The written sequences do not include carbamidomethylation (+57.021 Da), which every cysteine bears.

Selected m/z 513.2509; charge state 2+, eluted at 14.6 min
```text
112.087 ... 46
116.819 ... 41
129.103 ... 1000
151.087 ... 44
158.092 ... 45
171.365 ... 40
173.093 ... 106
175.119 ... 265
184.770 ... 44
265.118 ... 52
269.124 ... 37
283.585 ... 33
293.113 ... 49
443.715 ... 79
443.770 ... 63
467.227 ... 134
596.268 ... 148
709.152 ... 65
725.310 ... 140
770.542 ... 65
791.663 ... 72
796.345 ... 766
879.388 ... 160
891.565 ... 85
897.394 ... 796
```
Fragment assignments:
m/z 175.119: y1 +R
m/z 467.227: y3 +YE
m/z 596.268: y4 +E
m/z 725.310: y5 +E
m/z 796.345: y6 +A
m/z 897.394: y7 +T
m/z 158.092: y1-NH3
m/z 879.388: y7-H2O
m/z 173.093: internal TA
m/z 265.118: internal EY-CO
m/z 293.113: internal EY
m/z 112.087: immonium R-NH3
Top hit: KTAEEYER
Estimated confidence: 99%
Modifications: none
Formula: C43H68N12O17
Theoretical neutral mass: 1024.4825 Da
Error: +4.6 ppm
Intensity explained: 62%
Backbone bonds with an ion: 6 of 7
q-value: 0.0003
Order taken from the database: Y6-E7

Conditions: Experimental condition: material: cell pellet. The protease here was trypsin. Mass spectrometer used: Q Exactive.